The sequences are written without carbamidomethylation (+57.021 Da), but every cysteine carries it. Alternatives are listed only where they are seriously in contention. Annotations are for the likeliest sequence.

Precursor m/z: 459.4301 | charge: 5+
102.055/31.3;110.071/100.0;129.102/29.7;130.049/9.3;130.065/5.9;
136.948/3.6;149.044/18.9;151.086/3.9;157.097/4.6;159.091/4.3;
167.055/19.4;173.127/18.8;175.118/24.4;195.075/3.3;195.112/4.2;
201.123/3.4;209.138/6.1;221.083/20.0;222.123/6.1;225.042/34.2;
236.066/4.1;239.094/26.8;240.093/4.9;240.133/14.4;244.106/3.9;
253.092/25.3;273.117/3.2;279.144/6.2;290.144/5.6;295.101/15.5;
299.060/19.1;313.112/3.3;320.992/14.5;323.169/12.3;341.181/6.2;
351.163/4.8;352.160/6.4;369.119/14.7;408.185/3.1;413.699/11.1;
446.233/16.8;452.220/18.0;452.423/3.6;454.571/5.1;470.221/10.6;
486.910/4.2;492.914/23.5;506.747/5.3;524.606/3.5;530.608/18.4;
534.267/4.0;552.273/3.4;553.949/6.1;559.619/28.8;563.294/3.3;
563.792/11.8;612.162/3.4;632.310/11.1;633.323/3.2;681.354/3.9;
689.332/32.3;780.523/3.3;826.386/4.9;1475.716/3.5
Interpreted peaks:
- 175.118: y1 +R
- 290.144: y2 +D
- 195.112: y3++ +V
- 446.233: y4 +G
- 632.310: y5 +W
- 689.332: y6 +G
- 826.386: y7 +H
- 413.699: y7++
- 506.747: y9++ +SV
- 563.294: y10++ +I
- 681.354: y12++ +HV
- 454.571: y12+++
- 492.914: y13+++ +D
- 530.608: y14+++ +I
- 559.619: y15+++ +S
- 273.117: y2-NH3
- 240.133: b2-H2O
- 341.181: b3-H2O
- 470.221: b4-H2O
- 102.055: a1
- 129.102: internal GV-CO
- 157.097: internal GV
- 173.127: internal SI-CO
- 201.123: internal SI
- 244.106: internal GW
- 253.092: internal DH
- 352.160: internal DHV
- 110.071: immonium H
- 159.091: immonium W
Possible peptides:
* EKTEESIDHVISVHGWGVDR - 99%
Theoretical neutral mass: 2292.1135 Da
Matched intensity: 58%
Backbone bonds with an ion: 13 of 19
Precursor neutral mass: 2292.114 Da
Stretches of unproven order: E1-E5, H9-V10, S12-V13

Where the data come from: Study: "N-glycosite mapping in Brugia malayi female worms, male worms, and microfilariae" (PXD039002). The analysed material came from Brugia malayi. Recorded for this sample: material: whole worms; time: adult female; treatment: PNGase F deglycosylation in 18O water; extract: total tryptic peptides (no enrichment). For digestion, trypsin was used. Instrument = Q Exactive; fragmentation = HCD.